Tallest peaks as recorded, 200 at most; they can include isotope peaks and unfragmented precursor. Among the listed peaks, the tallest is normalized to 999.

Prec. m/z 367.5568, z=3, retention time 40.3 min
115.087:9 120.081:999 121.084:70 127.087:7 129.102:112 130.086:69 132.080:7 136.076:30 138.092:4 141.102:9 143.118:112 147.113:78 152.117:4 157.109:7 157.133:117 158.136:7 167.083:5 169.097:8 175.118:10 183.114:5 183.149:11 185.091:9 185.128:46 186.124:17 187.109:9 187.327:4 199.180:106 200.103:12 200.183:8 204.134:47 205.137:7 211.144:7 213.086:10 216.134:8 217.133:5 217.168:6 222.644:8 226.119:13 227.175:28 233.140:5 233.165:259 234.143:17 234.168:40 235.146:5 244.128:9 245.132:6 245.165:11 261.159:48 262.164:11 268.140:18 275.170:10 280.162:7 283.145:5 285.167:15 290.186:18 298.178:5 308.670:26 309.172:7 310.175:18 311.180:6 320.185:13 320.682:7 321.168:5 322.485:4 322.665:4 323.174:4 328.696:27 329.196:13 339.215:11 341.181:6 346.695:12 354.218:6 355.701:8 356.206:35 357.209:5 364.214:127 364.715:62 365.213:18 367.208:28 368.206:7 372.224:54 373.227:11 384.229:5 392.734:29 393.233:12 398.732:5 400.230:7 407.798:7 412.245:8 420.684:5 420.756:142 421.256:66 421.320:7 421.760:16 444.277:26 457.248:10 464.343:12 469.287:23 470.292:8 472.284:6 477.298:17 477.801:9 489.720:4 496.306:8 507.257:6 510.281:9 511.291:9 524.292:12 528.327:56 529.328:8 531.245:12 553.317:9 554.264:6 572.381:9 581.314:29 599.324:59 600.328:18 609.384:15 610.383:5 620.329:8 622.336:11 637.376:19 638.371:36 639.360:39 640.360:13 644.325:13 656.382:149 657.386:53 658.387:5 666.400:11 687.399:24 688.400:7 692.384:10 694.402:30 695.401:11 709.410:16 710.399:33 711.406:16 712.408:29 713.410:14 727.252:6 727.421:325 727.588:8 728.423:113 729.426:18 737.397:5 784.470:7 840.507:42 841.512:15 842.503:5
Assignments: 120.081 is imm. F, 727.421 is y7, 233.165 is a2, 656.382 is y6, 420.756 is y8^2, 364.214 is y7^2, 157.133 is LA-28 internal, 728.423 is y7 iso1, 129.102 is y1-18, 199.180 is LL-28 internal, 147.113 is y1, 121.084 is imm. F iso1, 130.086 is y1-17, 421.256 is y8^2 iso1, 364.715 is y7^2 iso1, 528.327 is y5, 372.224 is y4, 657.386 is y6 iso1, 261.159 is b2, 204.134 is y2, 185.128 is LA internal, 840.507 is y8, 234.168 is a2 iso1, 639.360 is y6-17, 356.206 is AQR internal, 710.399 is y7-17, 712.408 is b6-17, 227.175 is LL internal, 328.696 is y6^2, 469.287 is LAQR internal, 729.426 is y7 iso2, 365.213 is y7^2 iso2, 477.298 is y9^2, 186.124 is y2-18, 711.406 is y7-17 iso1, 421.760 is y8^2 iso2, 841.512 is y8 iso1, 285.167 is QR internal, 713.410 is b6-17 iso1, 320.185 is y6-17^2, 640.360 is y6-17 iso1, 226.119 is PAG internal, 329.196 is y6^2 iso1, 200.103 is AQ internal, 262.164 is b2 iso1, 373.227 is y4 iso1, 275.170 is y3, 187.109 is y2-17, 141.102 is PA-28 internal, 477.801 is y9^2 iso1, 169.097 is PA internal, 529.328 is y5 iso1, 355.701 is y7-17^2, 200.183 is LL-28 internal iso1, 470.292 is LAQR internal iso1, 412.245 is y8-17^2, 158.136 is LA-28 internal iso1, 205.137 is y2 iso1, 658.387 is y6 iso2, 357.209 is AQR internal iso1
Candidate: FLLAQRPAGK (very strong)
Formula: C51H85N15O12 | Precursor mass error: -1.5 ppm | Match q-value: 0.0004 | Taxon: Cupriavidus metallidurans | Observed mass: 1099.649 Da | Order not fixed by the main ion series: none

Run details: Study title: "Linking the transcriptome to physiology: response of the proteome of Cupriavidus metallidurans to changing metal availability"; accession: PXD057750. Biological source: Cupriavidus metallidurans CH34. Sample details: medium: Tris-buffered mineral salt medium with sodium gluconate. The protease used was trypsin. Acquired on Orbitrap Exploris 480 with HCD.